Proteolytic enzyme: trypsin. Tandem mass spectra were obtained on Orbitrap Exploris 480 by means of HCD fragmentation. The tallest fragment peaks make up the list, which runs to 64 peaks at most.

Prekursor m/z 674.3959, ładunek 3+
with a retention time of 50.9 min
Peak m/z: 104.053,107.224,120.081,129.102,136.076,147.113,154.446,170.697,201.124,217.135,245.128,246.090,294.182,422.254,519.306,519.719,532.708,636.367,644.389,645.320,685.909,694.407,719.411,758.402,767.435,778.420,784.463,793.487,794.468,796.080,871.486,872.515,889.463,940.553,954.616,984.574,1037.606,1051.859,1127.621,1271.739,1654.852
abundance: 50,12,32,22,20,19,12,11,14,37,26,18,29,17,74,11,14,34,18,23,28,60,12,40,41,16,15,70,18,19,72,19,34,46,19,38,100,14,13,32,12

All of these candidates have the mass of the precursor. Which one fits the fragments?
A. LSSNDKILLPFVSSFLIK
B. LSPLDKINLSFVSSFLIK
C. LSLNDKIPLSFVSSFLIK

A, namely LSSNDKILLPFVSSFLIK.

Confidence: 99%
Fragment assignments: [(120.08, "imm(F)"), (129.10, "y(1)-H2O+"), (147.11, "y(1)+"), (201.12, "b(2)+"), (217.14, "PF-CO internal"), (245.13, "PF internal"), (519.31, "y(9)++"), (645.32, "b(6)+"), (694.41, "y(6)+"), (758.40, "b(7)+"), (793.49, "y(7)+"), (871.49, "b(8)+"), (940.55, "y(8)+"), (984.57, "b(9)+"), (1037.61, "y(9)+")]